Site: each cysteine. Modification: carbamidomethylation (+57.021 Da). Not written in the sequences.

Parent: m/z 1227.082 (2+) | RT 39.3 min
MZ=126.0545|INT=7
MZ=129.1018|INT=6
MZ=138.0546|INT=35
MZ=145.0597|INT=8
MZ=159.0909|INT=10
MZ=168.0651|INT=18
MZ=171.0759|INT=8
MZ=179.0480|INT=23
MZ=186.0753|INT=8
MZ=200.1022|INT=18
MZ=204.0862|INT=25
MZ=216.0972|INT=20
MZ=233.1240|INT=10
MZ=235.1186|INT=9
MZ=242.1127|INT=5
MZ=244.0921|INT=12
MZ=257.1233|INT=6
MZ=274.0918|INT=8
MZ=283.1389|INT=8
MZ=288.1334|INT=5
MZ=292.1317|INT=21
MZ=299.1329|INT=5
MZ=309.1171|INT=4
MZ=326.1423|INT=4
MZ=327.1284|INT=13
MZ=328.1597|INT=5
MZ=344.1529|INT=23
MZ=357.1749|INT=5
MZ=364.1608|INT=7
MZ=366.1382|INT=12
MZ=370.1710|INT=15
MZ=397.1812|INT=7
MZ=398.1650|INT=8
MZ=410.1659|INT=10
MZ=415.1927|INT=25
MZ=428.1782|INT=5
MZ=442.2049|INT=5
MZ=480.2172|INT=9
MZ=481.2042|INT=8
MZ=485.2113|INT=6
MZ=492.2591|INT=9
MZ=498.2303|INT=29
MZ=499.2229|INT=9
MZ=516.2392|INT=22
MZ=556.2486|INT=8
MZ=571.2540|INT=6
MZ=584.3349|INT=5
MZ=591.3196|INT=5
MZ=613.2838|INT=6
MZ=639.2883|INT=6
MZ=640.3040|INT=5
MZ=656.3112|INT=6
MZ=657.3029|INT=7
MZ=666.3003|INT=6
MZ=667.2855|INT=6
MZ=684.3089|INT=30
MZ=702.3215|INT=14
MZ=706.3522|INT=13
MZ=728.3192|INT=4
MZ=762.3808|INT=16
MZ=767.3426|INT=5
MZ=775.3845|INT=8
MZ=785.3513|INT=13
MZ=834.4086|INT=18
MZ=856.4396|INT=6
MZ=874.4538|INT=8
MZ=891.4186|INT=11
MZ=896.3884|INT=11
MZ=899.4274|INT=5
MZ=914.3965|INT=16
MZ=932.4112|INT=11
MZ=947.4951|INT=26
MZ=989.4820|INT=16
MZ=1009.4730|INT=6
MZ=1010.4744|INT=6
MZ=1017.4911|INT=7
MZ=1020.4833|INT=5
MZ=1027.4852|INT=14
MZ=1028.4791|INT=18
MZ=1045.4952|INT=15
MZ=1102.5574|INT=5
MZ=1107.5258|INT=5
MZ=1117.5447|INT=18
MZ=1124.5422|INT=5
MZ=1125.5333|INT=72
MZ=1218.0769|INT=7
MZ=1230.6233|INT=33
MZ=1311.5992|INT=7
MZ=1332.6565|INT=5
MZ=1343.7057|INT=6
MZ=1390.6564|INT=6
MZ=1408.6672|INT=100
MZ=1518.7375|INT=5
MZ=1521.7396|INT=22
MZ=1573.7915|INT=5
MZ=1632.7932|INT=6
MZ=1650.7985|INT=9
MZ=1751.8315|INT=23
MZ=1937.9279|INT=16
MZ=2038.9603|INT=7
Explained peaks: 179.0480 = y1 | 292.1317 = y2 | 762.3808 = y7 | 891.4186 = y8 | 1028.4791 = y9 | 1125.5333 = y10 | 1311.5992 = y11 | 656.3112 = y11++ | 1408.6672 = y12 | 1521.7396 = y13 | 1650.7985 = y14 | 1751.8315 = y15 | 1937.9279 = y16 | 2038.9603 = y17 | 145.0597 = b2 | 216.0972 = b3 | 344.1529 = b4 | 415.1927 = b5 | 516.2392 = b6 | 702.3215 = b7 | 932.4112 = b9 | 1045.4952 = b10 | 1017.4911 = b18++ | 1010.4744 = y9-H2O | 1107.5258 = y10-H2O | 1390.6564 = y12-H2O | 1632.7932 = y14-H2O | 326.1423 = b4-H2O | 327.1284 = b4-NH3 | 397.1812 = b5-H2O | 398.1650 = b5-NH3 | 498.2303 = b6-H2O | 499.2229 = b6-NH3 | 684.3089 = b7-H2O | 785.3513 = b8-H2O | 914.3965 = b9-H2O | 1027.4852 = b10-H2O | 1124.5422 = b11-H2O | 1218.0769 = parent-H2O++ | 200.1022 = internal AQ | 235.1186 = internal PH | 244.0921 = internal DGA | 257.1233 = internal GAQ | 288.1334 = internal TW | 328.1597 = internal GAQA | 357.1749 = internal DGAL | 364.1608 = internal PHE | 492.2591 = internal PHEK | 591.3196 = internal PHEKV | 706.3522 = internal PHEKVD | 775.3845 = internal PWPHEK | 159.0909 = imm(W)
Interpretation: SGAQATWTELPWPHEKVDGALC
Confidence: confident
Backbone bonds with an ion: 17 of 21; Measured neutral mass: 2452.149 Da

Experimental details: The biological source of the sample is Homo sapiens. Sample details: material: urine; clinical group: healthy; extract: protein fraction (ultrafiltration retentate, digested); fraction: fraction 6; method: LC-MS/MS, Q Exactive. Precursor fragmentation: HCD.